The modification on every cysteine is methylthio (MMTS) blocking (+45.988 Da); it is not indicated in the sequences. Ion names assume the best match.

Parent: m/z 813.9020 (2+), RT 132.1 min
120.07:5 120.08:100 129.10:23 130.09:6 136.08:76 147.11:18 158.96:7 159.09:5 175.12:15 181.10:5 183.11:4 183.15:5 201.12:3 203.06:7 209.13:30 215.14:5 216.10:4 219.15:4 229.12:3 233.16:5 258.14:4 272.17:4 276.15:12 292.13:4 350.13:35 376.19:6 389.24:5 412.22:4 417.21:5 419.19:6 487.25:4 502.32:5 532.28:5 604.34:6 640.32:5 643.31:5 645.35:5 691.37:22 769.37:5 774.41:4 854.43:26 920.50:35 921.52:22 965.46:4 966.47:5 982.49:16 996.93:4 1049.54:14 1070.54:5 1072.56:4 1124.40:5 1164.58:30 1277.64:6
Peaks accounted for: y1 at 147.11, y2 at 276.15, y3 at 389.24, y4 at 502.32, y8 at 920.50, y9 at 1049.54, y10 at 1164.58, b2 at 203.06, b3 at 350.13, y1-18 at 129.10, y1-17 at 130.09, y2-18 at 258.14, int(LD-28) at 201.12, int(LD) at 229.12, int(DFL) at 376.19, int(PSAY) at 419.19, int(PSAYL) at 532.28, Imm-F at 120.08, Imm-Y at 136.08
Call: SDFLDEPSAYLIEK, high
Molecular formula: C74H111N15O26
Calculated mass: 1625.7825 Da
Explained intensity: 60%
Backbone bonds with an ion: 9 of 13
Source protein: Pheromone-regulated membrane protein 9 (PRM9, P39551)
Residues: 74-87
Organism: Saccharomyces cerevisiae
Measured neutral mass: 1625.789 Da
Stretches of unproven order: S1-D2, P7-Y10

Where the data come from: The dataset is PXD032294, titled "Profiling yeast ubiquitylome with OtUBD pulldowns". The biological material was derived from Saccharomyces cerevisiae. Conditions of this sample: material: whole cell lysate, affinity pulldown eluate; medium: YPD; time: mid-exponential phase. Proteolysis was carried out with trypsin. Instrument used: Q Exactive.